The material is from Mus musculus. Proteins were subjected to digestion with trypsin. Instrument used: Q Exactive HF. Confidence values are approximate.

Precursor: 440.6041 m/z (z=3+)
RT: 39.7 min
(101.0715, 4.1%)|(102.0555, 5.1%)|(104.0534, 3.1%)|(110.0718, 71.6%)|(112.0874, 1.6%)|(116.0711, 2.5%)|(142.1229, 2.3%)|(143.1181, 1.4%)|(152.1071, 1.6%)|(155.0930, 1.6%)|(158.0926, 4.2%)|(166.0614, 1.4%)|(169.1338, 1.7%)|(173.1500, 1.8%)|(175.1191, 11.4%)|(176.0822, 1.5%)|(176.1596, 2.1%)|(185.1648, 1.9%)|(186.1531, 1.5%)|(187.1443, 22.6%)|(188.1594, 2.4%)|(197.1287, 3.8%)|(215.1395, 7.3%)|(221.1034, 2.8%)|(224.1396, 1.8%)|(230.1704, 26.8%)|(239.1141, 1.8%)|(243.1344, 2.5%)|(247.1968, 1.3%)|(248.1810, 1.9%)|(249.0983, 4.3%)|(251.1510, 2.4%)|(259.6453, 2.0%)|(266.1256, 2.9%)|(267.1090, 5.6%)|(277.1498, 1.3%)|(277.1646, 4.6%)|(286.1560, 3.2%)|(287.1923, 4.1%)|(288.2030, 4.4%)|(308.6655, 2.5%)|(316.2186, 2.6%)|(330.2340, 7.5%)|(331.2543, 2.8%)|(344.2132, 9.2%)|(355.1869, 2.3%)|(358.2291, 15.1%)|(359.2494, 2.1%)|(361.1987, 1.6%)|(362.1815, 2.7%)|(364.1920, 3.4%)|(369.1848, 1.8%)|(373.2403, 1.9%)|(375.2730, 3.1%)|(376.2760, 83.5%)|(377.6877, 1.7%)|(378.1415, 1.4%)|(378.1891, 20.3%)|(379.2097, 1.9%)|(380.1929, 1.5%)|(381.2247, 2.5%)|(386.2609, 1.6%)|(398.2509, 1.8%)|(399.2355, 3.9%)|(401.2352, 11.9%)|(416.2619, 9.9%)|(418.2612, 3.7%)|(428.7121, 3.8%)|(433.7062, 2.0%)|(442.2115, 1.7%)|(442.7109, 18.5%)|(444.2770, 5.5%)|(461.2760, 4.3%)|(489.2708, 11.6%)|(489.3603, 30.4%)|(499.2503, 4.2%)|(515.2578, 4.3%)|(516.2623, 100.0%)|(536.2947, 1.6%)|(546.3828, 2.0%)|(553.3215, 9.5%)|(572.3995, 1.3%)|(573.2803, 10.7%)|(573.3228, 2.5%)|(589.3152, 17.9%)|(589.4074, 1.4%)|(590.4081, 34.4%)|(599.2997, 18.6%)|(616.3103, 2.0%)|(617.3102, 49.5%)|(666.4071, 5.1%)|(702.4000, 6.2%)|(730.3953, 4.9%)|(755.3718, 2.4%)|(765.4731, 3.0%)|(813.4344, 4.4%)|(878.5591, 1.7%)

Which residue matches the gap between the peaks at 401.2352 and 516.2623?
The spacing of 115.0271 matches aspartate (D), whose residue mass is 115.0269.

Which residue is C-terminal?
The residue is lysine (K).

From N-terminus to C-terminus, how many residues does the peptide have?
8 residues.

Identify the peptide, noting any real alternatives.
1) [TMT6plex]-NGDTITIK[TMT6plex] 99%

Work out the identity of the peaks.
y1 at 376.2760, y2 at 489.3603, y3 at 590.4081, b1 at 344.2132, b2 at 401.2352, b3 at 516.2623, b4 at 617.3102, b5 at 730.3953, y1-NH3 at 359.2494, y3-H2O at 572.3995, y3-NH3^2 at 287.1923, b4-H2O at 599.2997, b6-H2O at 813.4344, a1 at 316.2186, a2 at 373.2403, a4 at 589.3152, a5 at 702.4000, internal-TI-CO at 187.1443, internal-TI-H2O at 197.1287, internal-TI at 215.1395, whole tag at 230.1704

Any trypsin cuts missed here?
No site was missed.

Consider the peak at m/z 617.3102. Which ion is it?
The ion b4 gives the peak at m/z 617.3102; it corresponds to the first 4 residues (NGDT), charge 1+.

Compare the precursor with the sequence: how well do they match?
Since the calculated m/z is 440.6027, the error works out to +3.2 ppm.

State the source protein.
Fatty acid-binding protein, heart (Fabp3, P11404), residues 46 to 53.